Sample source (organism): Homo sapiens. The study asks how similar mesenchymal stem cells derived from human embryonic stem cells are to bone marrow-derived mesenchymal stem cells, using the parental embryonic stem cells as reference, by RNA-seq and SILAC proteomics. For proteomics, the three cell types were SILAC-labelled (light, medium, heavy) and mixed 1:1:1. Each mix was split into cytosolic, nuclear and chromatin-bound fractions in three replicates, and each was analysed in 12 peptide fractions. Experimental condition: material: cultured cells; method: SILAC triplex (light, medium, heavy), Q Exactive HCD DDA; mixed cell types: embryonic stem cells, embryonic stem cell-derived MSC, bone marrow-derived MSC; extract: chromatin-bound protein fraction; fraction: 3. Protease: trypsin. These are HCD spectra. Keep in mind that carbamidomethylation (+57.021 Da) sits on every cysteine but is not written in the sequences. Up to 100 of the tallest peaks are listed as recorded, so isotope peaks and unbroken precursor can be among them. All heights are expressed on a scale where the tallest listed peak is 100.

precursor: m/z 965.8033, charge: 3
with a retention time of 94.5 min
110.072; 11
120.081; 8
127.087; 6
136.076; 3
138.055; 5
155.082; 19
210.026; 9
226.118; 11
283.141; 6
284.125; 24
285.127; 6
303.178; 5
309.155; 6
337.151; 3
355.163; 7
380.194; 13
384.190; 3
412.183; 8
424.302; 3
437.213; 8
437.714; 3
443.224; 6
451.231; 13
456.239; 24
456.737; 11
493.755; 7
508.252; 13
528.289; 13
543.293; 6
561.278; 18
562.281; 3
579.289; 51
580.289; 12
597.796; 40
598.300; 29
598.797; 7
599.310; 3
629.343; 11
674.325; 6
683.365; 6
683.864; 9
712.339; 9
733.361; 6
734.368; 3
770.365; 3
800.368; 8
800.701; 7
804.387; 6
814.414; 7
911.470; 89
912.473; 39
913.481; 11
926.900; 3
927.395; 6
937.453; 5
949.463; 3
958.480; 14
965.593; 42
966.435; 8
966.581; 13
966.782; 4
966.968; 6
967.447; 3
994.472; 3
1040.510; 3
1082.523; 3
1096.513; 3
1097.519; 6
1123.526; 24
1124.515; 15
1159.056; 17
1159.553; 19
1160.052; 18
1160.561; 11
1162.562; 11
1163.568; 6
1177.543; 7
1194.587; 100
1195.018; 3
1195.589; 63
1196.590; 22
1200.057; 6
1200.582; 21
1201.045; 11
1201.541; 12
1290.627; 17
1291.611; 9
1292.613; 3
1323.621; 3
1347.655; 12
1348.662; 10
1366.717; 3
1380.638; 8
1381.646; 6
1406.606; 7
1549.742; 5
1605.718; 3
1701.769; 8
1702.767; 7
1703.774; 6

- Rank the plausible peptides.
  1. GPPGAAGAPGPQGFQGPAGEPGEPGQTGPAGAR | near certain

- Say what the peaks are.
  303.178 = y3 +GAR, 528.289 = y6 +GPA, 629.343 = y7 +T, 814.414 = y9 +GQ, 911.470 = y10 +P, 456.239 = y10^2, 1040.510 = y11 +E, 1097.519 = y12 +G, 1194.587 = y13 +P, 597.796 = y13^2, 1323.621 = y14 +E, 1380.638 = y15 +G, 1159.056 = y25^2, 155.082 = b2 +GP, 309.155 = b4 +PG, 380.194 = b5 +A, 451.231 = b6 +A, 508.252 = b7 +G, 579.289 = b8 +A, 733.361 = b10 +PG, 958.480 = b12 +PQ, 1162.562 = b14 +GF, 1290.627 = b15 +Q, 1347.655 = b16 +G, 1177.543 = y13-NH3, 561.278 = b8-H2O, 127.087 = a2, 226.118 = int. PQ, 283.141 = int. GPQ, 284.125 = int. GEP, 355.163 = int. PAGE, 384.190 = int. PGQT, 412.183 = int. EPGQ, 437.213 = int. PGPQG, 120.081 = F immonium, 285.127 = int. GEP 13C, 456.737 = y10^2 13C, 562.281 = b8-H2O 13C, 580.289 = b8 13C, 598.300 = y13^2 13C, 598.797 = y13^2 13C2, 734.368 = b10 13C, 912.473 = y10 13C, 913.481 = y10 13C2, 1159.553 = y25^2 13C, 1160.052 = y25^2 13C2, 1160.561 = y25^2 13C3, 1163.568 = b14 13C, 1195.589 = y13 13C, 1196.590 = y13 13C2, 1348.662 = b16 13C, 1381.646 = y15 13C

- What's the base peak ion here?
  That's y13 at m/z 1194.587, in other words the last 13 residues (PGEPGQTGPAGAR), charge 1+.

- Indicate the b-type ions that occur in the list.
  b2, b4, b5, b6, b7, b8, b10, b12, b14, b15 and b16.

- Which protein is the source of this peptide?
  Collagen alpha-2(I) chain (COL1A2, P08123), residues 100 to 132.

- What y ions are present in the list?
  y3, y6, y7, y9, y10, y11, y12, y13, y14, y15 and y25.